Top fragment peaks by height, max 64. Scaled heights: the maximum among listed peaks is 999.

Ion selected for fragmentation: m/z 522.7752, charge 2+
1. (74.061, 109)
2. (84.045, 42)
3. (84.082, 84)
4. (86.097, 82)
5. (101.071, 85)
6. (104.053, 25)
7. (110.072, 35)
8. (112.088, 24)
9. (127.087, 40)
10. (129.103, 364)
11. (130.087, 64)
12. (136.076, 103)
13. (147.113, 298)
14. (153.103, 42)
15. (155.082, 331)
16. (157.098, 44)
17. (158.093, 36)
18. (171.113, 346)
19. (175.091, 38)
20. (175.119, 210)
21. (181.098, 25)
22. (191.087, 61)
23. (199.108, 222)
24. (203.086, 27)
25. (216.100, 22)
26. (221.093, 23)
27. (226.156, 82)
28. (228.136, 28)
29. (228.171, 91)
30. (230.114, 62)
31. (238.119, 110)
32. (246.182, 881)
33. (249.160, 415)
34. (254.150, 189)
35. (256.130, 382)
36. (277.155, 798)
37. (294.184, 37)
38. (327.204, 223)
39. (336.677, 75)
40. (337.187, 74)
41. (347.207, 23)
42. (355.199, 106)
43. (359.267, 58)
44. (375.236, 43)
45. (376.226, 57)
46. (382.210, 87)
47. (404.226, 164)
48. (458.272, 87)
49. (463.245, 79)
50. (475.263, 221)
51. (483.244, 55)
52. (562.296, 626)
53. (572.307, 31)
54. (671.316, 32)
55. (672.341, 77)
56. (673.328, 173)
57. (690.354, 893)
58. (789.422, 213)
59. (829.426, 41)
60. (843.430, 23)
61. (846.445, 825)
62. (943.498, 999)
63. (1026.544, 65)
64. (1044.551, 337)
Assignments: 175.119 -> y1 +R, 347.207 -> y3 +AT, 404.226 -> y4 +G, 475.263 -> y5 +A, 562.296 -> y6 +S, 690.354 -> y7 +Q, 789.422 -> y8 +V, 846.445 -> y9 +G, 943.498 -> y10 +P, 199.108 -> b2 +TP, 256.130 -> b3 +G, 355.199 -> b4 +V, 158.093 -> y1-NH3, 672.341 -> y7-H2O, 673.328 -> y7-NH3, 336.677 -> y7-H2O++, 829.426 -> y9-NH3, 463.245 -> y10-H2O++, 181.098 -> b2-H2O, 238.119 -> b3-H2O, 337.187 -> b4-H2O, 74.061 -> a1, 171.113 -> a2, 228.136 -> a3, 327.204 -> a4, 1044.551 -> parent, 127.087 -> internal-PG-CO, 129.103 -> internal-GV-CO, 155.082 -> internal-PG, 157.098 -> internal-GV, 216.100 -> internal-QS, 230.114 -> internal-GAT, 254.150 -> internal-PGV, 382.210 -> internal-PGVQ, 84.045 -> immonium Q-NH3, 101.071 -> immonium Q, 112.088 -> immonium R-NH3
Candidate sequences:
* TPGVQSAGATR | 0.99
Chemical formula: C42H73N15O16
Calculated mass: 1043.5360 Da
Share of listed intensity explained: 68%
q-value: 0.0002
Protein: Thermophilic serine proteinase (SRIMR7_31970, A0ABY3Z8Z8)
Protein's organism: Streptomyces rimosus
Measured neutral mass: 1043.536 Da

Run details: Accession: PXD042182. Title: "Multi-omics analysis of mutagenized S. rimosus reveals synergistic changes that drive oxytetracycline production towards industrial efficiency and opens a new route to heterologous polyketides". Sample origin: Streptomyces rimosus subsp. rimosus. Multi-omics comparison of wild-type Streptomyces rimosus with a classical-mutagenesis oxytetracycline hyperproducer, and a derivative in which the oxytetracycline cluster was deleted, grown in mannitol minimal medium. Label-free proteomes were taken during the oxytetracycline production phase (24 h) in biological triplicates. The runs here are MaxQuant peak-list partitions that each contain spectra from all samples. Proteins were proteolysed with trypsin. What were the spectra measured on? Q Exactive HF. The peak lists were processed by MaxQuant, which moves fragments of known charge to their 1+ m/z.